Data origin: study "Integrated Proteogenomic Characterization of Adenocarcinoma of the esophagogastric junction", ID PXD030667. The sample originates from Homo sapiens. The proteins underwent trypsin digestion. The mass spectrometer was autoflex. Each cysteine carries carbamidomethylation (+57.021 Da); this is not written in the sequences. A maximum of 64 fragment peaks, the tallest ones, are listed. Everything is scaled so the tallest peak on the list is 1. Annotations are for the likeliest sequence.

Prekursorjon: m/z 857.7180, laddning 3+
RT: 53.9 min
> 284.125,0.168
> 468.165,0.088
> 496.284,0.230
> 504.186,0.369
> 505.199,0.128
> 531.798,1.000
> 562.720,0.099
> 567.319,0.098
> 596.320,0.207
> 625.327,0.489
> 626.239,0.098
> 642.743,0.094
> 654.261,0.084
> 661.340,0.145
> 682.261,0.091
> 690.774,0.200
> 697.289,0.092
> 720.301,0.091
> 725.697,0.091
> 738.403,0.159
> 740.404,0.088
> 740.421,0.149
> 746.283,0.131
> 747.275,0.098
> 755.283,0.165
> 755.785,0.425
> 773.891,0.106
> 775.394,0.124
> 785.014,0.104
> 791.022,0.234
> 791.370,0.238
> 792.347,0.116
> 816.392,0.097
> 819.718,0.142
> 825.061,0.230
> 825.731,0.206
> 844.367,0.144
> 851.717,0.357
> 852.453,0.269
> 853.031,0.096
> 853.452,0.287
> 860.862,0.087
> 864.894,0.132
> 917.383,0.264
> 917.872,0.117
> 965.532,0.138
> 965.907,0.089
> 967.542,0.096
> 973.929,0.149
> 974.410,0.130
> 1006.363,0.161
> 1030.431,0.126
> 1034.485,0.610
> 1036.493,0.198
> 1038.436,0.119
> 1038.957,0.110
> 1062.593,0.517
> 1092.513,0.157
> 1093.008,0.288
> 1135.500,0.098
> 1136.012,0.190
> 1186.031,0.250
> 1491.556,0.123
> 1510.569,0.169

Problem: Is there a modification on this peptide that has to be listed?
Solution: Reportable modification: yes; phosphorylation on T9.

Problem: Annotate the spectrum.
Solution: 496.284 (y5), 625.327 (y6 +E), 738.403 (y7 +L), 852.453 (y8 +N), 965.532 (y9 +L), 1062.593 (y10 +P), 531.798 (y10^2), 596.320 (y11^2 +E), 773.891 (y14^2 +PEE), 1034.485 (y18^2), 1135.500 (y20^2 +SD), 1186.031 (y21^2 +T), 791.022 (y21^3), 504.186 (b5), 844.367 (b8 +PSR), 626.239 (b11^2 +T[Phospho]PE), 690.774 (b12^2 +E), 755.283 (b13^2 +E), 917.383 (b16^2 +PLN), 973.929 (b17^2 +L), 1038.436 (b18^2 +E), 284.125 (b3-H2O), 682.261 (b12-NH3^2), 1491.556 (b13-H2O), 746.283 (b13-H2O^2), 825.061 (prec-H3PO4^3), 851.717 (prec-H2O^3), 853.452 (y8 M+1), 1136.012 (y20^2 M+1)

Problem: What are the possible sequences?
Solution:
1) EATSDPSRT[Phospho]PEEEPLNLEGLVAH, probability 85%
2) EATSDPS[Phospho]RTPEEEPLNLEGLVAH, probability 10%
The peaks do not settle the modification site.